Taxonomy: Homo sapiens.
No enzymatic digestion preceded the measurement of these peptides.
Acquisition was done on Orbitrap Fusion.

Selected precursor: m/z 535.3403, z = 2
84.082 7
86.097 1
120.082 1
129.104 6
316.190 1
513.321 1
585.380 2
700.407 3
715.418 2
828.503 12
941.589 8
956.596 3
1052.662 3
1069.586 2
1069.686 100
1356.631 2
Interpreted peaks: 316.190 y3 | 585.380 y5 | 700.407 y6 | 828.503 y7 | 941.589 y8 | 1069.686 parent | 84.082 immonium K-NH3 | 86.097 immonium L/I
Best match: KLKDRLPSI
Probability correct: 0.98
Lower-ranked matches: none in contention
PTMs: none
Formula: C48H88N14O13
Share of listed intensity explained: 87%
From protein: Protein LBH (LBH, Q53QV2)
Species: Homo sapiens
Observed mass: 1068.666 Da
Order not fixed by the main ion series: R5-L6, P7-I9